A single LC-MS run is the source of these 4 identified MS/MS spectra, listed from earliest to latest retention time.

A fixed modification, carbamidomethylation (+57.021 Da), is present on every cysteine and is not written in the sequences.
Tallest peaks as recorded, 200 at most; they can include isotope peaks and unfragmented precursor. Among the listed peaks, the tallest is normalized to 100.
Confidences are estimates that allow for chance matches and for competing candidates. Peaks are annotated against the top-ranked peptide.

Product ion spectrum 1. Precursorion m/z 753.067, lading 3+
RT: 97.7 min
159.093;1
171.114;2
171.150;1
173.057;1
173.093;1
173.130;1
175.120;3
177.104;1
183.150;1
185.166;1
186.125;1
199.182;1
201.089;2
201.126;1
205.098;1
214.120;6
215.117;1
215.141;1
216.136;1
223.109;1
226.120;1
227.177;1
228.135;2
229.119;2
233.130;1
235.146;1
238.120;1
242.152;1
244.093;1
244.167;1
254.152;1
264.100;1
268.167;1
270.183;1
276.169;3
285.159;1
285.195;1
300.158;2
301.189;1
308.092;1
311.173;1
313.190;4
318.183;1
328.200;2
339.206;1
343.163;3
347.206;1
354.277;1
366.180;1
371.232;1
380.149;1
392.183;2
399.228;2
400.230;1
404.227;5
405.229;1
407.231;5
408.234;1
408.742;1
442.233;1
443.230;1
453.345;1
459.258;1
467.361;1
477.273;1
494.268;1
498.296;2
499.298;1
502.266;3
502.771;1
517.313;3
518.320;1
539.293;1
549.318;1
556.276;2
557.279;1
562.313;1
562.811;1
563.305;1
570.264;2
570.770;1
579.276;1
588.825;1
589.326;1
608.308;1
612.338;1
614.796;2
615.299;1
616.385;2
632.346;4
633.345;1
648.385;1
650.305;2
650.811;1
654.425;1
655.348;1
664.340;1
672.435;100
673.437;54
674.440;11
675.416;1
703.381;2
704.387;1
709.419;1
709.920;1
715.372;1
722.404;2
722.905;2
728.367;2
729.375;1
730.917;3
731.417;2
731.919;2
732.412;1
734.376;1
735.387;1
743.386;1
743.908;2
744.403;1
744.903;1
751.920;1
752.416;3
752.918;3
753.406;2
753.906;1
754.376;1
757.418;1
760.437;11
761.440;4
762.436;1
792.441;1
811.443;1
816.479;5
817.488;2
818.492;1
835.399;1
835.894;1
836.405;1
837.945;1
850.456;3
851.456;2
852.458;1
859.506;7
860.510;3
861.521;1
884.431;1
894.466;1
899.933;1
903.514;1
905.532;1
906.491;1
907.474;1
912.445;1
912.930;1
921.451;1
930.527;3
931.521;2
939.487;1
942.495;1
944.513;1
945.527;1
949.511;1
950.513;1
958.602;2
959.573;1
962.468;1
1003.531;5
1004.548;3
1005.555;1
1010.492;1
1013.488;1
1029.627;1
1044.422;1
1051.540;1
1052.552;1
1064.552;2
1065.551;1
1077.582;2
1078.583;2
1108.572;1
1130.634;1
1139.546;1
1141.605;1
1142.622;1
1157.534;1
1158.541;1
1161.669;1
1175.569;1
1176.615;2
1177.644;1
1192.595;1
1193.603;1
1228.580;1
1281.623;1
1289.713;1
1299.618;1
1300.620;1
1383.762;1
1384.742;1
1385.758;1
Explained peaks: 175.120 [y1+], 276.169 [y2+], 347.206 [y3+], 404.227 [y4+], 517.313 [y5+], 616.385 [y6+], 760.437 [y8+], 859.506 [y9+], 171.114 [b2+], 270.183 [b3+], 399.228 [b4+], 498.296 [b5+], 612.338 [b6+], 1157.534 [b11+], 1228.580 [b12+], 1299.618 [b13+], 328.200 [y7-H2O++], 1010.492 [b10-H2O+], 371.232 [a4+], 400.230 [b4+ isotope], 405.229 [y4+ isotope], 499.298 [b5+ isotope], 518.320 [y5+ isotope], 761.440 [y8+ isotope], 860.510 [y9+ isotope], 861.521 [y9+ 2nd isotope], 1158.541 [b11+ isotope], 1300.620 [b13+ isotope]
Peptide: AVVEVNEEGTEAAVVSGVIGATR
Reliability: very strong, 99%
Intensity explained: 14%
Organism: Ixodes scapularis
Precursor neutral mass: 2256.179 Da
Order taken from the database: A1-V2, E7-E11, S16-G17

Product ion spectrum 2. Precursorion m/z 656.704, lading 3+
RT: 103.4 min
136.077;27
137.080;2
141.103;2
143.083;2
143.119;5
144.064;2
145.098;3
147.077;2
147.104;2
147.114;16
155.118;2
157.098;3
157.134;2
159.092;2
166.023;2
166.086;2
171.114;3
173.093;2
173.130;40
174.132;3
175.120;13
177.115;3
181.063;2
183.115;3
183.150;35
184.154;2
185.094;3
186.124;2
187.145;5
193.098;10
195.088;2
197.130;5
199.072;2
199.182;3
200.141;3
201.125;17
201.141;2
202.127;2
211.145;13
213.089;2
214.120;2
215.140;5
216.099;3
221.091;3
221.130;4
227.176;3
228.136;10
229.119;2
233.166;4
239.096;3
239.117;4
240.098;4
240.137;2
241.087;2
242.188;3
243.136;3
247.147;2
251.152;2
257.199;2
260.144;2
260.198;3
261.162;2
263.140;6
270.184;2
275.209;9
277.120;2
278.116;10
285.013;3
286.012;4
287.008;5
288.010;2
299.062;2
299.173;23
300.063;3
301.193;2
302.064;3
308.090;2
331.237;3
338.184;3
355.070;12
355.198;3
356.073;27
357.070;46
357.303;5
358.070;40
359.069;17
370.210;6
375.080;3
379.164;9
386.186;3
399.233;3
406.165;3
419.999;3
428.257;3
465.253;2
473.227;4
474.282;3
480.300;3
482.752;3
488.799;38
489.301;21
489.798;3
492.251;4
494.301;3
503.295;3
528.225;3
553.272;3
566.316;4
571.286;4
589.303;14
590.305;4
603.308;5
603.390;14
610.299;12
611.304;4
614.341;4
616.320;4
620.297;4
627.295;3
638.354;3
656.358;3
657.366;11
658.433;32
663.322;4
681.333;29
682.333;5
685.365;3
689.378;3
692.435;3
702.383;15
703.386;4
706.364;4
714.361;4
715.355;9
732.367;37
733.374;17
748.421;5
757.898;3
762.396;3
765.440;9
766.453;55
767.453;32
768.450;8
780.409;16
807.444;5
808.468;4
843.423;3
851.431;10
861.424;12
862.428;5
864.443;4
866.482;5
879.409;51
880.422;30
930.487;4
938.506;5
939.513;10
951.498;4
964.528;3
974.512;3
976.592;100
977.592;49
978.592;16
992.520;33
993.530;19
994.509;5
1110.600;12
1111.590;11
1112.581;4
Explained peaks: 147.114 [y1+], 275.209 [y2+], 603.390 [y5+], 766.453 [y6+], 976.592 [y8+], 488.799 [y8++], 260.144 [b2+], 474.282 [b4+], 732.367 [b6+], 992.520 [b8+], 257.199 [y2-H2O+], 714.361 [b6-H2O+], 861.424 [b7-H2O+], 974.512 [b8-H2O+], 964.528 [a8+], 379.164 [internal YSQ], 406.165 [internal EEF], 473.227 [internal TLEE], 492.251 [internal IYSQ], 589.303 [internal PIYSQ], 136.077 [Y immonium], 137.080 [Y immonium isotope], 489.301 [y8++ isotope], 489.798 [y8++ 2nd isotope], 590.305 [internal PIYSQ isotope], 733.374 [b6+ isotope], 767.453 [y6+ isotope], 768.450 [y6+ 2nd isotope], 862.428 [b7-H2O+ isotope], 977.592 [y8+ isotope], 978.592 [y8+ 2nd isotope], 993.530 [b8+ isotope]
Peptide: KMTLEEFLPIYSQIKK
Reliability: very strong, 99%
Intensity explained: 38%
Precursor neutral mass: 1967.090 Da
Order taken from the database: K1-M2, T3-L4, F7-L8, P9-I10, S12-I14

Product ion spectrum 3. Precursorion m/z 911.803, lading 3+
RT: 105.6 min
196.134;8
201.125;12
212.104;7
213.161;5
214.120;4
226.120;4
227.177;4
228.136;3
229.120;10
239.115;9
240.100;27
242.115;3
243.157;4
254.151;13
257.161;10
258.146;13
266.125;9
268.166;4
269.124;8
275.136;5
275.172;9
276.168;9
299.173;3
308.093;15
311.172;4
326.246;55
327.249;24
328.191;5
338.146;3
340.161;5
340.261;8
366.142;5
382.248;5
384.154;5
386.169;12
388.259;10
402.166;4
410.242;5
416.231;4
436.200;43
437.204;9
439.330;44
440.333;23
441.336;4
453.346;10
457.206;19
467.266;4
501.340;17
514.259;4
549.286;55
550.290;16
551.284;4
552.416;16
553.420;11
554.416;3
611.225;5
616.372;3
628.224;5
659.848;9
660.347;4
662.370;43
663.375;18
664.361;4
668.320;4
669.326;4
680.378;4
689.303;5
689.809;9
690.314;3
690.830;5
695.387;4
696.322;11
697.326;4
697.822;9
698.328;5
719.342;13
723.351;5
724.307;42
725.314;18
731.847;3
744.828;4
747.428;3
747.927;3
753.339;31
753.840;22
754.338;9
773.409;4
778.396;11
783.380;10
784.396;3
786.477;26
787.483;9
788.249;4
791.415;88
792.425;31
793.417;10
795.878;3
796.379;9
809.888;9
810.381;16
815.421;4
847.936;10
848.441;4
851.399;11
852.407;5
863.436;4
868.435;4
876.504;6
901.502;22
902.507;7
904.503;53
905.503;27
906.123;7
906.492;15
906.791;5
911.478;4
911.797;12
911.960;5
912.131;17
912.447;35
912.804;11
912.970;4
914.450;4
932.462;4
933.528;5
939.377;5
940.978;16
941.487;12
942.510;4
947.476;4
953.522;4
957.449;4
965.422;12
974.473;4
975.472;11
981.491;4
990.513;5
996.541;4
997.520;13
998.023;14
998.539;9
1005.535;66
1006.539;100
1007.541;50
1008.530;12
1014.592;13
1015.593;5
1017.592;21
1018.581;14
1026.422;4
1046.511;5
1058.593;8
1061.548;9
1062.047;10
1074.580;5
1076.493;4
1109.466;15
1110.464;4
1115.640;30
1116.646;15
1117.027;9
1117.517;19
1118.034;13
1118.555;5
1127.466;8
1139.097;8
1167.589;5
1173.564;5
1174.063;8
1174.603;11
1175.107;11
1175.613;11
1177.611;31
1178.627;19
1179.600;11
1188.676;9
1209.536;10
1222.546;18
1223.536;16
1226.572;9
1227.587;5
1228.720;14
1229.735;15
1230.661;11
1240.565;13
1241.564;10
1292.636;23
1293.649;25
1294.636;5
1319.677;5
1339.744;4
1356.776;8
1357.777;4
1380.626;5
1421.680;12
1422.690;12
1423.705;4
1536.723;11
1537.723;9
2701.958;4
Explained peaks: 275.172 [y2+], 388.259 [y3+], 501.340 [y4+], 616.372 [y5+], 786.477 [y7+], 901.502 [y8+], 1014.592 [y9+], 1115.640 [y10+], 1228.720 [y11+], 1356.776 [y12+], 747.428 [y13++], 1074.580 [y19++], 1139.097 [y20++], 1174.603 [y21++], 386.169 [b3+], 457.206 [b4+], 939.377 [b8+], 1026.422 [b9+], 1127.466 [b10+], 1240.565 [b11+], 689.303 [b12++], 753.339 [b13++], 809.888 [b14++], 974.473 [b17++], 1117.027 [b20++], 1173.564 [b21++], 257.161 [y2-H2O+], 258.146 [y2-NH3+], 1339.744 [y12-NH3+], 953.522 [y17-H2O++], 1293.649 [y23-H2O++], 240.100 [b2-H2O+], 1109.466 [b10-H2O+], 1222.546 [b11-H2O+], 744.828 [b13-NH3++], 851.399 [b15-H2O++], 906.123 [prec-NH3+++], 911.797 [prec+++], 747.927 [y13++ isotope], 753.840 [b13++ isotope], 754.338 [b13++ 2nd isotope], 787.483 [y7+ isotope], 902.507 [y8+ isotope], 912.131 [prec+++ isotope], 1015.593 [y9+ isotope], 1110.464 [b10-H2O+ isotope], 1116.646 [y10+ isotope], 1174.063 [b21++ isotope], 1175.107 [y21++ isotope], 1175.613 [y21++ 2nd isotope], 1241.564 [b11+ isotope], 1357.777 [y12+ isotope]
Peptide: (+42.01)-SQQAESHESTIHQITLDGLDLLQK
Reliability: very strong, 99%
Intensity explained: 25%
Organism: Ixodes scapularis
Precursor neutral mass: 2732.387 Da
Order taken from the database: S1-Q3, S6-E8, G18-L19, Q23-K24
Probable second peptide in the scan: GAGTDEDCLIEILCTR (2+), giving 276.168 [y2+], 402.166 [b5+], 436.200 [y3+], 549.286 [y4+], 662.370 [y5+], 791.415 [y6+], 1177.611 [y9+], 1292.636 [y10+], 1421.680 [y11+]

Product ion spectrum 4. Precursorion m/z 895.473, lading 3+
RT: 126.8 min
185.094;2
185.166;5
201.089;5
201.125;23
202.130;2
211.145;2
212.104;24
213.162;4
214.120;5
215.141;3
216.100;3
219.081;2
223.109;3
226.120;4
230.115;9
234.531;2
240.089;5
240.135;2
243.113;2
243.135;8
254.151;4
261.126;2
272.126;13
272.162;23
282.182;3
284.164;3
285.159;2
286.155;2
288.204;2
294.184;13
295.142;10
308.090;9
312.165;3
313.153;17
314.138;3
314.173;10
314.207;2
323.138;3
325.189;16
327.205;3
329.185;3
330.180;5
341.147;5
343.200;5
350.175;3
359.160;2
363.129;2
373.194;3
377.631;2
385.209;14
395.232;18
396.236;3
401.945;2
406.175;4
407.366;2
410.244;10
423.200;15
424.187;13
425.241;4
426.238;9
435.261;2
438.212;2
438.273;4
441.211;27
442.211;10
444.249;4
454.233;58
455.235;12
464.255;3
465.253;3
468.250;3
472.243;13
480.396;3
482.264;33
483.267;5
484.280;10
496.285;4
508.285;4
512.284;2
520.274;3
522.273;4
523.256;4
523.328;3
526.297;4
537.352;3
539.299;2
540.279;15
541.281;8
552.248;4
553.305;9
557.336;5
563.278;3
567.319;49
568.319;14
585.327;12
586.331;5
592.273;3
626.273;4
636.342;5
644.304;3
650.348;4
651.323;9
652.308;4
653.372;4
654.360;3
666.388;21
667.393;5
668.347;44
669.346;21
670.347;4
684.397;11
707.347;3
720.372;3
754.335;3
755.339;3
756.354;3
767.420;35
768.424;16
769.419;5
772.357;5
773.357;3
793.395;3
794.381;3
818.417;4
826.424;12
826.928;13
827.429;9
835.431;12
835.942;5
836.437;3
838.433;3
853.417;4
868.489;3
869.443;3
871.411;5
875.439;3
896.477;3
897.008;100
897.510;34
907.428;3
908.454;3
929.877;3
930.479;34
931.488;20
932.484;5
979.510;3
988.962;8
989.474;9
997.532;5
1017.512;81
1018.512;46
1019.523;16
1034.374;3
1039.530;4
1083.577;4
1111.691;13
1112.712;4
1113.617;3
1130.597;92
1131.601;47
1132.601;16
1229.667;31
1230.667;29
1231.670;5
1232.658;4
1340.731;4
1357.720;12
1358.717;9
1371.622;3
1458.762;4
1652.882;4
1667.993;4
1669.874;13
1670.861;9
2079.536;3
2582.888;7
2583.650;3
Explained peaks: 294.184 [y2+], 395.232 [y3+], 482.264 [y4+], 668.347 [y5+], 767.420 [y6+], 930.479 [y7+], 1017.512 [y8+], 1130.597 [y9+], 1229.667 [y10+], 1357.720 [y11+], 1458.762 [y12+], 1669.874 [y14+], 835.431 [y14++], 201.125 [b2+], 272.162 [b3+], 343.200 [b4+], 472.243 [b5+], 585.327 [b6+], 684.397 [b7+], 464.255 [y4-H2O+], 651.323 [y5-NH3+], 826.928 [y14-NH3++], 254.151 [b3-H2O+], 325.189 [b4-H2O+], 454.233 [b5-H2O+], 567.319 [b6-H2O+], 666.388 [b7-H2O+], 868.489 [b9-H2O+], 997.532 [b10-H2O+], 444.249 [a5+], 557.336 [a6+], 185.166 [internal LV-CO], 201.089 [internal AE], 212.104 [internal PN], 213.162 [internal LV], 215.141 [internal EL-CO], 216.100 [internal NT], 230.115 [internal TQ], 243.135 [internal EL], 272.126 [internal AAE], 286.155 [internal VW], 295.142 [internal PNT-H2O], 313.153 [internal PNT], 314.173 [internal AEL], 314.207 [internal LVT], 323.138 [internal EPN-H2O], 329.185 [internal TQV], 341.147 [internal EPN], 350.175 [internal SYV], 385.209 [internal IAAE], 441.211 [internal PNTQ], 540.279 [internal PNTQV], 202.130 [b2+ isotope], 396.236 [y3+ isotope], 442.211 [internal PNTQ isotope], 455.235 [b5-H2O+ isotope], 483.267 [y4+ isotope], 541.281 [internal PNTQV isotope], 568.319 [b6-H2O+ isotope], 586.331 [b6+ isotope], 667.393 [b7-H2O+ isotope], 669.346 [y5+ isotope], 670.347 [y5+ 2nd isotope], 768.424 [y6+ isotope], 827.429 [y14-NH3++ isotope], 931.488 [y7+ isotope], 932.484 [y7+ 2nd isotope], 1018.512 [y8+ isotope], 1019.523 [y8+ 2nd isotope], 1131.601 [y9+ isotope], 1132.601 [y9+ 2nd isotope], 1230.667 [y10+ isotope], 1231.670 [y10+ 2nd isotope], 1358.717 [y11+ isotope]
Peptide: SIAAELVTTEPNTQVISYVWSTFK
Reliability: very strong, 99%
Intensity explained: 68%
Precursor neutral mass: 2683.397 Da
Order taken from the database: S1-I2, T8-E10, P11-N12, F23-K24

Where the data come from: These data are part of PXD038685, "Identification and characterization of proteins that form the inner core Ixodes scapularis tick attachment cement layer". Organisms in this study: Ixodes scapularis and Oryctolagus cuniculus. Experimental condition: extract: urea protein extract, trypsin digest. The sample was digested using trypsin. Spectra from Q Exactive HF.